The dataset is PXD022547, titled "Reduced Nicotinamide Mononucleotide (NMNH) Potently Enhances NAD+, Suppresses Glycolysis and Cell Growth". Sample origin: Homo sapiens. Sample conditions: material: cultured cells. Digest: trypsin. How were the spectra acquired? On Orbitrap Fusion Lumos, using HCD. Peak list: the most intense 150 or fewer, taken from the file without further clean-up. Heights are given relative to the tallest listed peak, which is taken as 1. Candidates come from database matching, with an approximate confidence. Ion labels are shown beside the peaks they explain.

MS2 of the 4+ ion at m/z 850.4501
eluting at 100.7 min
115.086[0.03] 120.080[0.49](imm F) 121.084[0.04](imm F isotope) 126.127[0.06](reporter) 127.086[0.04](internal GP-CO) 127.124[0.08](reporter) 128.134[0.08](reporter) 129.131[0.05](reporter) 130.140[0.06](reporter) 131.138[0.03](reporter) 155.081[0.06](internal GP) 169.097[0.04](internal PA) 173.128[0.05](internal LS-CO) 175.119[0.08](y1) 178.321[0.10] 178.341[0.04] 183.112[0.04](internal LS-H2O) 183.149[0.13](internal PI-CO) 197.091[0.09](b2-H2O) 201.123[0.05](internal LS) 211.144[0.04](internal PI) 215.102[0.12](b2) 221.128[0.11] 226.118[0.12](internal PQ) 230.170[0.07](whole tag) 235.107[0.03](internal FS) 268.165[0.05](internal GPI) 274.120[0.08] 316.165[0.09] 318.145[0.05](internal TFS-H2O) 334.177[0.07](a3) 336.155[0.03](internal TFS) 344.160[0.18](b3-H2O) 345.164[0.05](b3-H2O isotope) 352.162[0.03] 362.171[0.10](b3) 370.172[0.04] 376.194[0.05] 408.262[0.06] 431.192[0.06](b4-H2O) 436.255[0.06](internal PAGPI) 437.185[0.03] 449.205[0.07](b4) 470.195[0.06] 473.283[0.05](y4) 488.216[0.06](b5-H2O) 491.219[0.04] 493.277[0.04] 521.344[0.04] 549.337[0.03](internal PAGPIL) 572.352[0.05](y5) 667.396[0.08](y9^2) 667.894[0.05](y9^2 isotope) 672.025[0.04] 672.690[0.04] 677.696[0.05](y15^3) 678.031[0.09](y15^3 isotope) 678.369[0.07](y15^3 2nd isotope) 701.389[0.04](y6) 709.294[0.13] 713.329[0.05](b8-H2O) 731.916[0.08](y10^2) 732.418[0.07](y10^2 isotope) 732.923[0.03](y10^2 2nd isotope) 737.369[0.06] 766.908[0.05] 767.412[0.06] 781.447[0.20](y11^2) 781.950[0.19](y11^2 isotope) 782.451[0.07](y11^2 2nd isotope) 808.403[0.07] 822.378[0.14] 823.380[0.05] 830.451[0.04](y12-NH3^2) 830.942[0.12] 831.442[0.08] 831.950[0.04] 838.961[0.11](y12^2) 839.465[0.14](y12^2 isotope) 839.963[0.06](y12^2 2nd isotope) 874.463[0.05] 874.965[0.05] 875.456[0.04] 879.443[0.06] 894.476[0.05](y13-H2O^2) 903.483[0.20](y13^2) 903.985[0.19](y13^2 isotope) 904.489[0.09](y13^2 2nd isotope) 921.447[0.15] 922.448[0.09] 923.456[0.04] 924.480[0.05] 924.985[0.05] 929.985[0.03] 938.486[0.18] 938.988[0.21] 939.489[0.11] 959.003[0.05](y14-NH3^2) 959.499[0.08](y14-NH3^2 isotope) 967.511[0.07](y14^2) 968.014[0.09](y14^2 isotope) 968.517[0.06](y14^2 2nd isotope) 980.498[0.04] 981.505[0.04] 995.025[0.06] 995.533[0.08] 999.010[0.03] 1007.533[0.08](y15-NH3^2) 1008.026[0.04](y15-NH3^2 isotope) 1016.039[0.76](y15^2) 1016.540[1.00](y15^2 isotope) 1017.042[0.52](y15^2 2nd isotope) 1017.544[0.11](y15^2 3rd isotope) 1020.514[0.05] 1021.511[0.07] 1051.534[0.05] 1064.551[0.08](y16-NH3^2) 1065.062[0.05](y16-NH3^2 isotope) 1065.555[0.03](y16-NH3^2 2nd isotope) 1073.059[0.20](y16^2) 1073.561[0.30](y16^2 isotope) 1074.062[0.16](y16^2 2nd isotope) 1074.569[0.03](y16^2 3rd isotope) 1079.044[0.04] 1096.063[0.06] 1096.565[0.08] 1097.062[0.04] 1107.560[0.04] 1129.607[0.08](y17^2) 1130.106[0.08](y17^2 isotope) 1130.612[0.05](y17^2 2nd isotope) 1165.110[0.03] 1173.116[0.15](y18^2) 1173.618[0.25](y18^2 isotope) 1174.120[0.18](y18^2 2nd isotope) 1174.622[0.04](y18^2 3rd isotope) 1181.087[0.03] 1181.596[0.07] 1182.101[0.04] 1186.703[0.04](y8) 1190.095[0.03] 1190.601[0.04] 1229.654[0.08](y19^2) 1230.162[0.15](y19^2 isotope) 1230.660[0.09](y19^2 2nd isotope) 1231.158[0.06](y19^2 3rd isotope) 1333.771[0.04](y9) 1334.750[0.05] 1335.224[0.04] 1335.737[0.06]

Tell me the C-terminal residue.
R, arginine.

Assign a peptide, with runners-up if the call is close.
#1 (ac)-ATFSGPAGPILSLNPQEDVEFQK(tmt)EVAQVR (0.99)
Looks chimeric with: (tmt)-QLYEEEIRELQSQISDTSVVLSMDNSR (4+), giving 376.194 y3, 491.219 y4, 709.294 y6, 822.378 y7, 921.447 y8, 1020.514 y9